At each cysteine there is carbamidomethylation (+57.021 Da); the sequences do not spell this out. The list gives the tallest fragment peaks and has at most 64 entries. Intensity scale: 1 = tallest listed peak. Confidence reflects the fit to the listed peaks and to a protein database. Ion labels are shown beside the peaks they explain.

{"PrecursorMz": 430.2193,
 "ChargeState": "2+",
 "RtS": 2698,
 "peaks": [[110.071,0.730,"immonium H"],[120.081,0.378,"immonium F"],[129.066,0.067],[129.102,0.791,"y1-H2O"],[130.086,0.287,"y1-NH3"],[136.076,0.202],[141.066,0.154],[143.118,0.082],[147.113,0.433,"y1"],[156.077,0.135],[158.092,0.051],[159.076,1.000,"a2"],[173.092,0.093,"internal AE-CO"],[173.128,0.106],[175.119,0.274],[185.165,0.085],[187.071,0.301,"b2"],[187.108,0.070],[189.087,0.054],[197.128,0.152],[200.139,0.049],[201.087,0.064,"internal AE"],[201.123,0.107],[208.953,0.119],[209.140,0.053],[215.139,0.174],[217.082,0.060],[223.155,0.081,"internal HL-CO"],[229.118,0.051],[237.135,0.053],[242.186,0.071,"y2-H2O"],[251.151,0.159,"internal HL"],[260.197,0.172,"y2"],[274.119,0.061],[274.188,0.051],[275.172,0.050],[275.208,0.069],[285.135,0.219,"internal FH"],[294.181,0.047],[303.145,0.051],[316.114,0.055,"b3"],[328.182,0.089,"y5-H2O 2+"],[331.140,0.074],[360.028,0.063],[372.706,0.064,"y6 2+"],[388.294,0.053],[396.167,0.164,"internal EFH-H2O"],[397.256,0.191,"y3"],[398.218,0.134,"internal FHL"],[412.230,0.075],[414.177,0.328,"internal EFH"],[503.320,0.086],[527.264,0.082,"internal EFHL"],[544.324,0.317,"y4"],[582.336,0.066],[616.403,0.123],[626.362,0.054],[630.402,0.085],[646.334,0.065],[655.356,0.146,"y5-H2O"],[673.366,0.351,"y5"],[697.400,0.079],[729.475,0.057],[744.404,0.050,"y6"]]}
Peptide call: DAEFHLK, 0.99
Modifications: none
Molecular formula: C39H58N10O12
Precursor error: +0.6 ppm
Cleavages seen: 6 of 6
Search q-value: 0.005
Observed mass: 858.424 Da
Cleavage: one end was not made by the enzyme

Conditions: Peptides were generated by digestion with trypsin. Spectra were acquired by HCD fragmentation; the instrument was Orbitrap Exploris 480.